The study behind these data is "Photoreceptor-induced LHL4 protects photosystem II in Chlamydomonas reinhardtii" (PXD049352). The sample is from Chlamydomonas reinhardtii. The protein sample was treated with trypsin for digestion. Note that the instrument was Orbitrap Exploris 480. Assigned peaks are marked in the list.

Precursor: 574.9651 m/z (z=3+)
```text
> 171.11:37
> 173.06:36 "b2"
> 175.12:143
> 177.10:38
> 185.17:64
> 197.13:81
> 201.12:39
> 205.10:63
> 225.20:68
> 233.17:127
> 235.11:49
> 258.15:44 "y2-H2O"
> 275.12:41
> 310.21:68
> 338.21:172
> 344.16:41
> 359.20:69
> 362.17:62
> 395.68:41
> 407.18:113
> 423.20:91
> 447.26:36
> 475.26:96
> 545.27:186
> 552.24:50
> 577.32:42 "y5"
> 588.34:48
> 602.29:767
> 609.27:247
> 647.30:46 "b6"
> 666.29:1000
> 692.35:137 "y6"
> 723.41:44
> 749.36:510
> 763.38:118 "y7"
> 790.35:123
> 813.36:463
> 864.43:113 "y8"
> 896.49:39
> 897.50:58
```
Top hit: GDPTYLIVTADSTIEK 0.90
Modified residues: none
Calculated monoisotopic mass: 1721.8723 Da
Mass error: +0.7 ppm
Explained intensity: 10%
Source protein: Cytochrome b6-f complex iron-sulfur subunit, chloroplastic (petC, P49728)
Measured neutral mass: 1721.873 Da
Order not shown by the fragments: G1-D2, P3-L6, I7-V8, S12-K16